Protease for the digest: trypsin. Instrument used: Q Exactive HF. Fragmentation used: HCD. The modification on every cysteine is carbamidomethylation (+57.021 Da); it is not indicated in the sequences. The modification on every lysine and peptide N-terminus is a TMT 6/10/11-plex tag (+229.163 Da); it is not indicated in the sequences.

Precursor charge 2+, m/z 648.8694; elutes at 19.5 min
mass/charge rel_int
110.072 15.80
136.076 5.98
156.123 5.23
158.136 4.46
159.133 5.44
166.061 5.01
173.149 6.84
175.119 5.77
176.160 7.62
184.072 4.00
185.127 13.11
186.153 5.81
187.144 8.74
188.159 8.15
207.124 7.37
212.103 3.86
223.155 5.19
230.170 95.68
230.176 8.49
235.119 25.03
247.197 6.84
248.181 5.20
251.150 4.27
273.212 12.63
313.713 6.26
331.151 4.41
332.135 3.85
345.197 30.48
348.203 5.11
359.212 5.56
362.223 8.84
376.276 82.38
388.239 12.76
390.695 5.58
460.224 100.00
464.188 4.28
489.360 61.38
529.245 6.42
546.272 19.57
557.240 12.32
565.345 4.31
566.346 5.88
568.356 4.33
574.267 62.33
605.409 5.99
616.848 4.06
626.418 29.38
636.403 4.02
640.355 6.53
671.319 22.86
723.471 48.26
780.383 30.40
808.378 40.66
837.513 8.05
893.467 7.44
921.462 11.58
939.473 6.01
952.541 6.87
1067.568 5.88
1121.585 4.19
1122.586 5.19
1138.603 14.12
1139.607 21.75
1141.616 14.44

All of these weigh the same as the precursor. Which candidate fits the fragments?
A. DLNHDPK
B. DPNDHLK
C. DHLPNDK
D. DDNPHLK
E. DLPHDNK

Option D. Number of matched b and y ions: 4 for A, 8 for B, 4 for C, 12 for D and 4 for E.

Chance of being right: 99%
Fragment ions: 110.072 Imm-H | 207.124 int. PH-CO | 212.103 int. NP | 223.155 int. HL-CO | 230.170 intact tag | 235.119 int. PH | 251.150 int. HL | 345.197 b1 | 348.203 int. PHL | 376.276 y1 | 460.224 b2 | 464.188 int. DNPH | 489.360 y2 | 546.272 a3 | 557.240 b3-NH3 | 574.267 b3 | 626.418 y3 | 640.355 p-NH3^2 | 671.319 b4 | 723.471 y4 | 780.383 a5 | 808.378 b5 | 837.513 y5 | 893.467 a6 | 921.462 b6 | 952.541 y6